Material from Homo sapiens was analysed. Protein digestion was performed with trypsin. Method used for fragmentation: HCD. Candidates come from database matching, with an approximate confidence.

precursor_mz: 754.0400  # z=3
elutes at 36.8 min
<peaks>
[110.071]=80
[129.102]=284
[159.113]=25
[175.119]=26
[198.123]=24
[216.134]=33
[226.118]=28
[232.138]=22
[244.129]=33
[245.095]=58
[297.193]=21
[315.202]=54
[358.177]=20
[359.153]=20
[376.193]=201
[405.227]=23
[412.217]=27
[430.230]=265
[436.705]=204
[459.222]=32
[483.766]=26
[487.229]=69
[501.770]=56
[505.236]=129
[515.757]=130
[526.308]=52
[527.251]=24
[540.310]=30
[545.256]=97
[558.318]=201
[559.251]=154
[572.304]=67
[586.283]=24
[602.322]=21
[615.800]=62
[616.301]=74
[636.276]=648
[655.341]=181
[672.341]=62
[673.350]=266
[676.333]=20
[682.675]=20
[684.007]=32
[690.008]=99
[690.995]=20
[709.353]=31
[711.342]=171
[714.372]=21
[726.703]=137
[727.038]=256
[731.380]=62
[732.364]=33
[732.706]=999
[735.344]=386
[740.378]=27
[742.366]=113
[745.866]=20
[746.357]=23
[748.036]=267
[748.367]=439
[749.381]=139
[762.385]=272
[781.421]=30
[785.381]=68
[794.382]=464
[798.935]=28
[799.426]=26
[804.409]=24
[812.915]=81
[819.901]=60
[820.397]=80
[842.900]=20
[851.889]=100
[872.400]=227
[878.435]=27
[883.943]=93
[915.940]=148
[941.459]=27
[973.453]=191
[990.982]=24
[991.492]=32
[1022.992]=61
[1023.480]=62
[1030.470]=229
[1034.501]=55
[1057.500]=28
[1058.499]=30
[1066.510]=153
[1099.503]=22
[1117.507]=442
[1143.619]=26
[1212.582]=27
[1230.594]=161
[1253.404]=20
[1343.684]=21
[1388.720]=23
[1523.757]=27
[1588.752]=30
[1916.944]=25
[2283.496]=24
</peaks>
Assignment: KSVDKDPM(ox)LLSGTHVMEGSGR
ID confidence: 99%
Other contenders: none in contention
Modifications: oxidation on M8
Chemical formula: C93H158N28O33S2
Calculated mass: 2259.0988 Da
Mass error: -0.3 ppm
Cleavages seen: 19 of 20
Observed mass: 2259.098 Da
Order taken from the database: G18-S19
Explained peaks: precursor-64^3 (732.706) | y6 (636.276) | y15^2 (794.382) | y11 (1117.507) | precursor-17^3 (748.367) | y7 (735.344) | y15-64^2 (762.385) | precursor-18^3 (748.036) | b6 (673.350) | b4 (430.230) | y10 (1030.470) | y8 (872.400) | y8^2 (436.705) | y4 (376.193) | b5 (558.318) | y9 (973.453) | b6-18 (655.341) | y20^3 (711.342) | y12 (1230.594) | y11^2 (559.251) | y20^2 (1066.510) | y17^2 (915.940) | b9^2 (515.757) | y5 (505.236) | y16^2 (851.889) | y17-64^2 (883.943) | b15^2 (812.915) | y16-64^2 isotope (820.397) | Imm-H (110.071) | y12^2 isotope (616.301) | y9^2 (487.229) | y15-18^2 (785.381) | b10^2 (572.304) | y12^2 (615.800) | y13^2 (672.341) | y19^2 (1022.992) | y16-64^2 (819.901) | int(PM(ox)) (245.095) | b20-18^2 (1034.501) | b3 (315.202) | int(DK) (244.129) | b2 (216.134) | b8^2 (459.222) | b5-18 (540.310) | y20-18^2 (1057.500) | b4-18 (412.217) | y12-18 (1212.582) | b16^2 (878.435) | y15-64 (1523.757) | y1 (175.119) | b10 (1143.619) | b2-18 (198.123) | b15-17^2 (804.409) | b13 (1388.720) | y2 (232.138) | y11-18 (1099.503) | b3-18 (297.193) | y13 (1343.684) | y4-18 (358.177) | y16-18^2 (842.900) | int(DKD) (359.153) | y14^2 (745.866)